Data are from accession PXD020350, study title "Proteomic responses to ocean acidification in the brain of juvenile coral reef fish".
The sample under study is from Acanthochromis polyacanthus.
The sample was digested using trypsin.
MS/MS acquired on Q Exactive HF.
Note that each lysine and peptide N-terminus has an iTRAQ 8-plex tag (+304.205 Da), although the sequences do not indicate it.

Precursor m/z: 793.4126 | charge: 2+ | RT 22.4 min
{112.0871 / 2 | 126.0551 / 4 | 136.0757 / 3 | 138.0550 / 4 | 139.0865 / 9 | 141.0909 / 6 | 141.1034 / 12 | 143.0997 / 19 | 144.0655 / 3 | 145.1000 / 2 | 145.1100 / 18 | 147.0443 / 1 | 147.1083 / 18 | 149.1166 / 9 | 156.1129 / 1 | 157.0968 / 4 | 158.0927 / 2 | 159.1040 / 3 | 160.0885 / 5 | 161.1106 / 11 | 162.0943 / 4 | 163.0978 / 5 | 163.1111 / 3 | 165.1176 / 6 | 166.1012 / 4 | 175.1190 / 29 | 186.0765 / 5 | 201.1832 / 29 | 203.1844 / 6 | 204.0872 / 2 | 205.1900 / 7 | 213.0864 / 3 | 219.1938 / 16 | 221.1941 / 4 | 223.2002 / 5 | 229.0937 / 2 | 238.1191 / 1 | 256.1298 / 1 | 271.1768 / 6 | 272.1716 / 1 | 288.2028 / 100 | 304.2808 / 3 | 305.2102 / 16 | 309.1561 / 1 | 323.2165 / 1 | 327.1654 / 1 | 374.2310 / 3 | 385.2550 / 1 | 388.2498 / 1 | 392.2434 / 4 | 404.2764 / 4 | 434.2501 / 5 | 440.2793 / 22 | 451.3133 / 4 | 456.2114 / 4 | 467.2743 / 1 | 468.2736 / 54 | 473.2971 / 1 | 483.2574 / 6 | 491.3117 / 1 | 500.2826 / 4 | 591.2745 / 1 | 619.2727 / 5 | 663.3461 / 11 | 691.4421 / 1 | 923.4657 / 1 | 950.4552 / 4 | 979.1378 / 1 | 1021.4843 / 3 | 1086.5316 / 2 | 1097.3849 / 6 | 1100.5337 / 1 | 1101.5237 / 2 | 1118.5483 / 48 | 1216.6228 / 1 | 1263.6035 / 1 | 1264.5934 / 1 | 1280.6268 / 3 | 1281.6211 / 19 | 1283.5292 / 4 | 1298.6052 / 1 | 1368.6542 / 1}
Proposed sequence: YPASAEYPDLR
Est. probability: 0.99
Mods: only the fixed ones
Formula: C65[13C]7H108N17[15N]O22
Calculated mass: 1584.8091 Da
Explained intensity: 53%
Bond coverage: 7 of 10
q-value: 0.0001
Order not fixed by the main ion series: S4-E6, P8-D9
Fragment annotation:
- 288.2028: y2
- 468.2736: b1
- 1118.5483: y10
- 175.1190: y1
- 440.2793: a1
- 305.2102: intact tag
- 663.3461: y5
- 271.1768: y2-NH3
- 483.2574: y4-NH3
- 619.2727: int. PASAEY
- 950.4552: y8
- 500.2826: y4
- 456.2114: int. PASAE
- 136.0757: Y immonium
- 1280.6268: b9-H2O
- 213.0864: int. PD
- 1021.4843: y9
- 112.0871: R-NH3 immonium
- 1101.5237: y10-NH3
- 158.0927: y1-NH3
- 1086.5316: b7
- 923.4657: b6
- 1100.5337: y10-H2O
- 256.1298: int. PAS
- 327.1654: int. PASA
- 1298.6052: b9
- 238.1191: int. PAS-H2O